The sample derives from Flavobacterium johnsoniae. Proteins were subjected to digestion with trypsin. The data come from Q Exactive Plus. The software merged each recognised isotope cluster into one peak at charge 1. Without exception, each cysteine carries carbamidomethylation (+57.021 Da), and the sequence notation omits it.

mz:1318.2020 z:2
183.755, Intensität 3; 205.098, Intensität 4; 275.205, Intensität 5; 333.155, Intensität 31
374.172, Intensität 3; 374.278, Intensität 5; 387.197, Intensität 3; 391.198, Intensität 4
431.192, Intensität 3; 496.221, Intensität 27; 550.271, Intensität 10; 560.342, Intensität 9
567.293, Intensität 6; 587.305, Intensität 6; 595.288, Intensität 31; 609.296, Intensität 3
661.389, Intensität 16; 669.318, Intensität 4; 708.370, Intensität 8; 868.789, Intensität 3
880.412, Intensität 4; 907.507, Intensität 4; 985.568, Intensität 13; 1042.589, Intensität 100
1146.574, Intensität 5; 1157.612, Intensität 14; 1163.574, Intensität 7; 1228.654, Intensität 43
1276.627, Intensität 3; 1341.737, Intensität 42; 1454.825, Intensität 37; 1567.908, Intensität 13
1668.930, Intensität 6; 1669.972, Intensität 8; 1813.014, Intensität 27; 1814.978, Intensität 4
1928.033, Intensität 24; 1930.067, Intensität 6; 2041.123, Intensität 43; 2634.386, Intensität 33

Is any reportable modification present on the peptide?
No modifications to list.

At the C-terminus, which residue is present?
K, lysine.

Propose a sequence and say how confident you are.
GFQYVLDGSTLLLADGPNITADVKK
Match probability: 99%
Alternatives: none

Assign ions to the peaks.
205.10 = b2; 275.21 = y2; 333.16 = b3; 374.28 = y3; 391.20 = internal QYV; 496.22 = b4; 560.34 = y5; 567.29 = a5; 595.29 = b5; 661.39 = y6; 708.37 = b6; 880.41 = b8; 985.57 = y9; 1042.59 = y10; 1157.61 = y11; 1163.57 = b11-H2O; 1228.65 = y12; 1341.74 = y13; 1454.83 = y14; 1567.91 = y15; 1813.01 = y18; 1928.03 = y19; 2041.12 = y20

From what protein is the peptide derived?
Periplasmic chaperone for outer membrane proteins Skp (SAMN05444388_101224, A0A1M5G2K7), residues 139 to 163.

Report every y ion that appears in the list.
y2, y3, y5, y6, y9, y10, y11, y12, y13, y14, y15, y18, y19 and y20.